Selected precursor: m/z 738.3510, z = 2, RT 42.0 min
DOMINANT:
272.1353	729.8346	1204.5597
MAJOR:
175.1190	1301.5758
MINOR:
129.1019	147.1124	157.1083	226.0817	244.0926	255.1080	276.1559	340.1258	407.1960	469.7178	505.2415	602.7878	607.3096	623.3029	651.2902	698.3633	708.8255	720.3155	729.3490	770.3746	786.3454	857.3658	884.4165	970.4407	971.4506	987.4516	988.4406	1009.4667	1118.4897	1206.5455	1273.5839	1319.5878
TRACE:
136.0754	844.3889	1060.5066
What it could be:
#1 RDPHLAC[Methylthio]VAYER (0.99)
Calculated monoisotopic mass: 1474.6809 Da | Precursor mass error: +4.4 ppm | Matched intensity: 72% | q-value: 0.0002 | Observed mass: 1474.687 Da | Order taken from the database: P3-H4, A6-V8, Y10-E11
Peak labels: 175.12 -> y1, 857.37 -> y7, 970.44 -> y8, 1204.56 -> y10, 602.79 -> y10^2+, 1319.59 -> y11, 272.14 -> b2, 469.72 -> b8^2+, 1009.47 -> b9, 505.24 -> b9^2+, 1301.58 -> b11, 651.29 -> b11^2+, 157.11 -> y1-H2O, 255.11 -> b2-NH3, 1273.58 -> a11, 729.35 -> prec-H2O^2+, 729.83 -> prec-NH3^2+, 136.08 -> immonium Y

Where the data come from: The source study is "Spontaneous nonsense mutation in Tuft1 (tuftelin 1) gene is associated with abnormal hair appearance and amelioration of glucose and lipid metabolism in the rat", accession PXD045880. This sample is of Rattus norvegicus origin. The sample: strain: BXH6 recombinant inbred; material: liver; genotype: wild type. Enzymatic digestion was performed using trypsin. Setup: Orbitrap Exploris 480, HCD.